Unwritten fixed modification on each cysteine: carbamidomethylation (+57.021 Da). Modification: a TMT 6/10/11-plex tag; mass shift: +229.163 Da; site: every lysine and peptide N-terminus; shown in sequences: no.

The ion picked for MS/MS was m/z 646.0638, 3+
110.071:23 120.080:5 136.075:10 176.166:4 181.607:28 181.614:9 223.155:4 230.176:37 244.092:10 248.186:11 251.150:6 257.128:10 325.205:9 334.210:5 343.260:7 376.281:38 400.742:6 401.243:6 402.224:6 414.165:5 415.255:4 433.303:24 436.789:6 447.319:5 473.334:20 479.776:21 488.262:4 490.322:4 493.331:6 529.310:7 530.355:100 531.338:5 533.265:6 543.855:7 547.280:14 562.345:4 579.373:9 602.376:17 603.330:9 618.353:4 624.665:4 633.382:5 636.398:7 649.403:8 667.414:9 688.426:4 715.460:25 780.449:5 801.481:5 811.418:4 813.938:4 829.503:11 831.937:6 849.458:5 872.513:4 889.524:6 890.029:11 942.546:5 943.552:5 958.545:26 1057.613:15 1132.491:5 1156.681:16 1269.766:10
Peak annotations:
mz,ion
376.281,y1
433.303,y2
530.355,y3
667.414,y4
334.210,y4++
343.260,b1
531.338,b3
602.376,b4
715.460,b5
829.503,b6
958.545,b7
1057.613,b8
1156.681,b9
1269.766,b10
649.403,y4-H2O
244.092,int NE
110.071,imm. H
Proposed sequence: ISTAINEVVLHPGK
Chance of being right: 0.99
Molecular formula: C82[13C]8H152N20[15N]2O24
Monoisotopic mass: 1935.1559 Da
Bond coverage: 12 of 13
Organism: Escherichia coli
Precursor neutral mass: 1935.170 Da

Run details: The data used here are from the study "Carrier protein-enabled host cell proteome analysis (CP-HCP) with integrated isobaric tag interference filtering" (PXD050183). The sample was prepared from Escherichia coli. Recorded for this sample: strain: DH5-alpha; material: cell lysate digest; medium: LB broth. Enzyme used for proteolysis: trypsin. Instrument = Orbitrap Fusion; fragmentation = HCD.